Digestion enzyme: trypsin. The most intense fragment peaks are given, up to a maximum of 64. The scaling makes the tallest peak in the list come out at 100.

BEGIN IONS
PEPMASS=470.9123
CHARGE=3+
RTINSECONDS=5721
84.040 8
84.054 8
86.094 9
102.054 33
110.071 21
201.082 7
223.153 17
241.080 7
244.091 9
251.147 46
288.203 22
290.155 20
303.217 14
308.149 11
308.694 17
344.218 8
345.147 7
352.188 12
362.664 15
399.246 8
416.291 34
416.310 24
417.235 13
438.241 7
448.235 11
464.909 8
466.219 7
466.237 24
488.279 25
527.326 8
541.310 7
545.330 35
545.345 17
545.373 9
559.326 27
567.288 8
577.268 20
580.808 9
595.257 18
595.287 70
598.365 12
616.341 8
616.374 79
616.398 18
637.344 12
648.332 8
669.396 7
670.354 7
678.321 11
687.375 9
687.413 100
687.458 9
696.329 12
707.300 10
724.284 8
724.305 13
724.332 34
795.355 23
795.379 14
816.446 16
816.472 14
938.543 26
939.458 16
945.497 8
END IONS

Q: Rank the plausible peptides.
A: HLTNEEAAEIRK
Conf.: confident

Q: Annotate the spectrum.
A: {"303.217": "y2 +RK", "416.291": "y3 +I", "545.345": "y4 +E", "616.374": "y5 +A", "308.694": "y5^2", "687.413": "y6 +A", "816.446": "y7 +E", "945.497": "y8 +E", "580.808": "y10^2 +TN", "637.344": "y11^2 +L", "251.147": "b2 +HL", "466.237": "b4 +TN", "595.287": "b5 +E", "724.332": "b6 +E", "362.664": "b6^2", "795.355": "b7 +A", "527.326": "y4-18", "598.365": "y5-18", "669.396": "y6-18", "448.235": "b4-18", "577.268": "b5-18", "707.300": "b6-17", "223.153": "a2", "438.241": "a4", "567.288": "a5", "696.329": "a6", "464.909": "precursor-18^3", "244.091": "int. NE", "86.094": "imm. L/I", "102.054": "imm. E", "110.071": "imm. H"}

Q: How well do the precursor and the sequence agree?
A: We calculate m/z 470.9160, so the error is -7.9 ppm.

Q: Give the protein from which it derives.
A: Catalase (BB451_06215, A0AB73QM94, Helicobacter pylori), residues 225 to 236; it is shared, with other genes numbering 20.

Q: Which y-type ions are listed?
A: y2, y3, y4, y5, y6, y7, y8, y10 and y11.